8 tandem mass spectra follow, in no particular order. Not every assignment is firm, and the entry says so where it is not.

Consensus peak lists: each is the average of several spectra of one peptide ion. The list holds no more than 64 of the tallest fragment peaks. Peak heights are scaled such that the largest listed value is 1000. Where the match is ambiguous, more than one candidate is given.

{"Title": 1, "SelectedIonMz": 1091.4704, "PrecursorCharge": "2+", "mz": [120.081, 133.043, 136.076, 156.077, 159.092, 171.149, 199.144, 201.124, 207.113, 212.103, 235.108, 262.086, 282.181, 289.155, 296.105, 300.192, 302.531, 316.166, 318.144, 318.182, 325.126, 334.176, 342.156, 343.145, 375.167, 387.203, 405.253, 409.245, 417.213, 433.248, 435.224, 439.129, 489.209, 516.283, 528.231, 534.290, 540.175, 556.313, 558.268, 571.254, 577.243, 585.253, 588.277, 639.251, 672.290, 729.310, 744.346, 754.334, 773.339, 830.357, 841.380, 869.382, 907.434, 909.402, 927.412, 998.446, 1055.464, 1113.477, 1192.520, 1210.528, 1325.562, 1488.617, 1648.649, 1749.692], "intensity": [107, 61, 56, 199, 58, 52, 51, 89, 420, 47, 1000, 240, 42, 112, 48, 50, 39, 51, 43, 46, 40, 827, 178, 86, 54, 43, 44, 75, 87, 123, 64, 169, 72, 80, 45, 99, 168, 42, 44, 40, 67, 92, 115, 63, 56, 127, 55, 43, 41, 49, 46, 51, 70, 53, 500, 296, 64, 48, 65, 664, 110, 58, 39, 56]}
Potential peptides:
* SFVVTC(+57.02)YDPDAPTGSGWWH - high
Molecular formula: C100H132N24O30S; Cleavages seen: 17 of 18
Peak annotations: 156.08 (y1), 342.16 (y2), 528.23 (y3), 585.25 (y4), 672.29 (y5), 729.31 (y6), 830.36 (y7), 927.41 (y8), 998.45 (y9), 1113.48 (y10), 1210.53 (y11), 1325.56 (y12), 1488.62 (y13), 1648.65 (y14), 1749.69 (y15), 235.11 (b2), 334.18 (b3), 433.25 (b4), 534.29 (b5), 909.40 (y8-H2O), 1192.52 (y11-H2O), 316.17 (b3-H2O), 516.28 (b5-H2O), 207.11 (a2), 405.25 (a4), 171.15 (internal VV-CO), 199.14 (internal VV), 201.12 (internal VT), 262.09 (internal TC(+57.02)), 282.18 (internal VVT-H2O), 300.19 (internal VVT), 439.13 (internal C(+57.02)YD), 540.18 (internal TC(+57.02)YD), 120.08 (imm F), 133.04 (imm C(cam)), 136.08 (imm Y), 159.09 (imm W)

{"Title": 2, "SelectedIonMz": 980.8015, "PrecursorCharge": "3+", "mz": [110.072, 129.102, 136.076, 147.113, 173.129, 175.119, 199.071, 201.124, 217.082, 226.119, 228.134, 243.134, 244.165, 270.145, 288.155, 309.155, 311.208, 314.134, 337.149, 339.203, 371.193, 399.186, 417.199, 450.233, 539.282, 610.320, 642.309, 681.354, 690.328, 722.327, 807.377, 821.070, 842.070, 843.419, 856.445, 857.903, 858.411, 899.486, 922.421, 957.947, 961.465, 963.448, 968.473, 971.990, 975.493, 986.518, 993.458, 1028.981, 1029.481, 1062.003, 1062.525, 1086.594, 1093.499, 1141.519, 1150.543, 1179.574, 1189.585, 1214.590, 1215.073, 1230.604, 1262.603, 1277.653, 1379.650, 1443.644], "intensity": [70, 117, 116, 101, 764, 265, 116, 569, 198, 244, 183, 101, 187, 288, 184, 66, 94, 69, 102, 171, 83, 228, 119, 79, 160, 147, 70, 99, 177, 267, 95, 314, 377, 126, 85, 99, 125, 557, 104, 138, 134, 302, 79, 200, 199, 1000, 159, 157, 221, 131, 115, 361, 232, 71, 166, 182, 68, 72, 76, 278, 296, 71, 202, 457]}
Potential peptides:
* SLSEPGALEAAAETGLPVC(+57.02)LM(+15.99)HM(+15.99)QGNPK - high
Molecular formula: C123H202N34O43S3; Cleavages seen: 15 of 27
Peak annotations: 147.11 (y1), 244.17 (y2), 690.33 (y6), 1443.64 (y12), 722.33 (y12++), 807.38 (y14++), 857.90 (y15++), 922.42 (y16++), 957.95 (y17++), 993.46 (y18++), 1028.98 (y19++), 1093.50 (y20++), 1262.60 (y24++), 201.12 (b2), 288.16 (b3), 417.20 (b4), 642.31 (b7), 129.10 (y1-H2O), 337.15 (y6-NH3++), 1379.65 (y12-CH4SO), 961.47 (y18-CH4SO++), 1141.52 (y21-NH3++), 1230.60 (y24-CH4SO++), 270.15 (b3-H2O), 399.19 (b4-H2O), 173.13 (a2), 226.12 (internal PGA), 314.13 (internal SEP), 339.20 (internal PGAL), 371.19 (internal GALE), 539.28 (internal PGALEA), 110.07 (imm H), 858.41 (y15++ isotope), 1029.48 (y19++ isotope)

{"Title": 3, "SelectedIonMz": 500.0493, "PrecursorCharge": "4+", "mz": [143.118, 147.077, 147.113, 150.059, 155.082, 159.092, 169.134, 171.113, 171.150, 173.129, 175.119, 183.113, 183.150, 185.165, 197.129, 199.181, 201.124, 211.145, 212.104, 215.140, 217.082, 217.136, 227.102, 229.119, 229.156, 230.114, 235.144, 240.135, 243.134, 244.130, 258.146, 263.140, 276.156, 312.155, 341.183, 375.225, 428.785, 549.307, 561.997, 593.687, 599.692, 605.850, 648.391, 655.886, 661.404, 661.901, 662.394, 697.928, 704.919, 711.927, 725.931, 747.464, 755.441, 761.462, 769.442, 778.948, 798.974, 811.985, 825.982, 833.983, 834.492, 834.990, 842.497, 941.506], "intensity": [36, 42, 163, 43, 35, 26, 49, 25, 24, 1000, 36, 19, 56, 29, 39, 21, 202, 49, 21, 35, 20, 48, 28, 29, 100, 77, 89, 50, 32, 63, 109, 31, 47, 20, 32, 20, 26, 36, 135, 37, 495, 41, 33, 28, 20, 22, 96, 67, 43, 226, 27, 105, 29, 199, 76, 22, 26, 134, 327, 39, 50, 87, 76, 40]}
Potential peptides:
* SILSELVRQDRLIVVEK - fairly high
Molecular formula: C88H157N25O27; Cleavages seen: 7 of 16
Peak annotations: 147.11 (y1), 276.16 (y2), 375.23 (y3), 428.79 (y7++), 798.97 (y13++), 842.50 (y14++), 562.00 (y14+++), 599.69 (y15+++), 201.12 (b2), 811.99 (b14++), 258.15 (y2-H2O), 833.98 (y14-NH3++), 183.11 (b2-H2O), 173.13 (a2), 215.14 (internal EL-CO), 217.08 (internal SE), 229.12 (internal VE), 243.13 (internal EL), 834.49 (y14-NH3++ isotope), 834.99 (y14-NH3++ 2nd isotope)

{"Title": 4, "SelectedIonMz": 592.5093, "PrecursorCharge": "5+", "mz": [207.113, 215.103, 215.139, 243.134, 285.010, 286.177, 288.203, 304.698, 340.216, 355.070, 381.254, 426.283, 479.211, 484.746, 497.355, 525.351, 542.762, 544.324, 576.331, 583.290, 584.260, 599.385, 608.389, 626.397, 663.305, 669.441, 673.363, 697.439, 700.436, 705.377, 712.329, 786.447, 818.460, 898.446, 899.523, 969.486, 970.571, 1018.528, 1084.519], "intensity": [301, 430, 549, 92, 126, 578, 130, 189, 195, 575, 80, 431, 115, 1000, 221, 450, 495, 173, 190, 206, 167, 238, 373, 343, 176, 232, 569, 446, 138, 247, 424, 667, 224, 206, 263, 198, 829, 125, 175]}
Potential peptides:
* RVVAVTAC(+57.02)PTGVAHTFMAAEAIETEAKK - fairly high
Molecular formula: C128H212N36O40S2; Cleavages seen: 9 of 27
Peak annotations: 576.33 (y5), 705.38 (y6), 818.46 (y7), 1018.53 (y9), 583.29 (y16+++), 426.28 (b4), 525.35 (b5), 626.40 (b6), 697.44 (b7), 608.39 (b6-H2O), 304.70 (b6-H2O++), 340.22 (b7-H2O++), 497.36 (a5), 669.44 (a7)

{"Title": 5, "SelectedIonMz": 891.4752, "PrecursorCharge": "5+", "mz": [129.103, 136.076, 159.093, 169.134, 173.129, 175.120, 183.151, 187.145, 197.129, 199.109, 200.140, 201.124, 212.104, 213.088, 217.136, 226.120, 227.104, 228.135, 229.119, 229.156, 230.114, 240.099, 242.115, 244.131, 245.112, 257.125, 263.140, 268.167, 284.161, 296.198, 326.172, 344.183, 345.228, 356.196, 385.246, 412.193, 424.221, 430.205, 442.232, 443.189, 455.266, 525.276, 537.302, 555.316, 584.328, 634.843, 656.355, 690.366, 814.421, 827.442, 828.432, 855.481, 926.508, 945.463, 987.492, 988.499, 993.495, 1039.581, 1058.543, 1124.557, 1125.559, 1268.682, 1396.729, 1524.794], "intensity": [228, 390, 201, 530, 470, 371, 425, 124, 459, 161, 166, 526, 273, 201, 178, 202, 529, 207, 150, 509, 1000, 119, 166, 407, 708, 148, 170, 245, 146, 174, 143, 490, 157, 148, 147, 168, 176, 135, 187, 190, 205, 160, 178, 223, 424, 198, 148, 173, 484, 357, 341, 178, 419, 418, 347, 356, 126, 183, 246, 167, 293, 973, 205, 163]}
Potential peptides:
* SLASTLPVATPILLIHN(+0.98)GMGTIEELQN(+0.98)IQQPLLMGTTTHAAR - fairly high
Molecular formula: C195H326N52O62S2; Cleavages seen: 10 of 41
Peak annotations: 175.12 (y1), 656.36 (y6), 814.42 (y8), 945.46 (y9), 1058.54 (y10), 1268.68 (y12), 634.84 (y12++), 1396.73 (y13), 1524.79 (y14), 988.50 (y27+++), 201.12 (b2), 537.30 (y5-H2O), 690.37 (y13-NH3++), 442.23 (b5-H2O), 173.13 (a2), 268.17 (internal PVA), 326.17 (internal TIE-H2O), 344.18 (internal TIE), 455.27 (internal PLLM)

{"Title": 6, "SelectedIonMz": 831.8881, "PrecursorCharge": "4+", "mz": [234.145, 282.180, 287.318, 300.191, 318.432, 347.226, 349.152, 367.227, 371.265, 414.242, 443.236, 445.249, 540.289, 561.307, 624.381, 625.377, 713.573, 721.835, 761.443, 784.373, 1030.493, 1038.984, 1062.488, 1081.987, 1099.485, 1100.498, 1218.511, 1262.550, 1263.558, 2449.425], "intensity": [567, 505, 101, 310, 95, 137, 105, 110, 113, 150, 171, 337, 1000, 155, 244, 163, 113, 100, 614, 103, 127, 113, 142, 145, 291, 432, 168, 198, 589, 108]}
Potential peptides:
* SGIRPLHQNC(+57.02)SFENYRVEC(+57.02)EGQMNALSK - low
Peak annotations: 234.15 (y2), 347.23 (y3), 1218.51 (y20++), 414.24 (b4), 624.38 (b6), 761.44 (b7), 445.25 (b8++), 625.38 (b6 isotope)

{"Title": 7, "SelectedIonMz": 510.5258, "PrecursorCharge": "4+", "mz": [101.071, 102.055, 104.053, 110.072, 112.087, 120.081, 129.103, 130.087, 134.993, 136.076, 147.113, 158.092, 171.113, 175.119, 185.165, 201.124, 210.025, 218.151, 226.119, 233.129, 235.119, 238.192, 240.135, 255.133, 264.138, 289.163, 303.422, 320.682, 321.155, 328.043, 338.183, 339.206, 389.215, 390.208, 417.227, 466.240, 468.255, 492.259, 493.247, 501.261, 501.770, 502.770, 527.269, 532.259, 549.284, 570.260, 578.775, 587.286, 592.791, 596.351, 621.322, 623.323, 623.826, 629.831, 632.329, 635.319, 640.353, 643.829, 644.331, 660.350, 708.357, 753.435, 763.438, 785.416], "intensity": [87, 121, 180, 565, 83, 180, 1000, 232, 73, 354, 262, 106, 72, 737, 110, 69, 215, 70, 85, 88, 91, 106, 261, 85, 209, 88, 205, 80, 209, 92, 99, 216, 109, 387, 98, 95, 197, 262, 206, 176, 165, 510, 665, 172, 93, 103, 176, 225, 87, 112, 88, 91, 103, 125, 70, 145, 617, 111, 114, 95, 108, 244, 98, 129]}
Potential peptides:
* RLM(+15.99)DKVENGNIILHTNR - high
Molecular formula: C85H147N29O27S; Cleavages seen: 10 of 16
Peak annotations: 175.12 (y1), 289.16 (y2), 390.21 (y3), 527.27 (y4), 264.14 (y4++), 640.35 (y5), 320.68 (y5++), 753.44 (y6), 417.23 (b3), 532.26 (b4), 660.35 (b5), 587.29 (b10++), 643.83 (b11++), 158.09 (y1-NH3), 255.13 (y4-H2O++), 623.32 (y5-NH3), 632.33 (y11-NH3++), 468.26 (b4-CH4SO), 596.35 (b5-CH4SO), 493.25 (b8-NH3++), 578.78 (b10-NH3++), 635.32 (b11-NH3++), 466.24 (internal LHTN), 102.06 (imm E), 104.05 (imm M), 110.07 (imm H), 112.09 (imm R-NH3), 644.33 (b11++ isotope)

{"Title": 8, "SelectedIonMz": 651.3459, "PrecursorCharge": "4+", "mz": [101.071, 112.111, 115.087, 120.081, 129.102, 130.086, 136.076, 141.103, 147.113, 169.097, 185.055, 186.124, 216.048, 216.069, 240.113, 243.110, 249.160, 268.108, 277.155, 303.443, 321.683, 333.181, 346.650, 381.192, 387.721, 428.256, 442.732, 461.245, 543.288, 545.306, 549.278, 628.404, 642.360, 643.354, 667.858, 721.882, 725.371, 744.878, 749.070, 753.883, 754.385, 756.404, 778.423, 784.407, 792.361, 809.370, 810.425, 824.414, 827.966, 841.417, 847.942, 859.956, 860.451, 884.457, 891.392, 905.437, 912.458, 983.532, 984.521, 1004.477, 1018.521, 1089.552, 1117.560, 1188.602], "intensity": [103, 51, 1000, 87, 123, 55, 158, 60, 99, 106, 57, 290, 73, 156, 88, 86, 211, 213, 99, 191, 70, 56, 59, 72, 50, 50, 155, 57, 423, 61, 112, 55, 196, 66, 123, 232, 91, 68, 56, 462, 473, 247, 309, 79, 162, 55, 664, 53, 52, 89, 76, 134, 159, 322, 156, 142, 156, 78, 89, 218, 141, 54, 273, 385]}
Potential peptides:
* RGTLDVNQVIGDTTAVRLNVM(+15.99)GEK - fairly high
Molecular formula: C108H188N34O38S; Cleavages seen: 11 of 23
Peak annotations: 147.11 (y1), 333.18 (y3), 667.86 (y12++), 725.37 (y13++), 753.88 (y14++), 810.43 (y15++), 859.96 (y16++), 428.26 (b4), 543.29 (b5), 642.36 (b6), 321.68 (b6++), 756.40 (b7), 884.46 (b8), 442.73 (b8++), 983.53 (b9), 129.10 (y1-H2O), 130.09 (y1-NH3), 721.88 (y14-CH4SO++), 744.88 (y14-H2O++), 778.42 (y15-CH4SO++), 827.97 (y16-CH4SO++), 101.07 (imm Q), 643.35 (b6 isotope), 754.39 (y14++ isotope), 860.45 (y16++ isotope), 984.52 (b9 isotope)

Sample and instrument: The biological material was derived from Escherichia coli. Precursor fragmentation: HCD.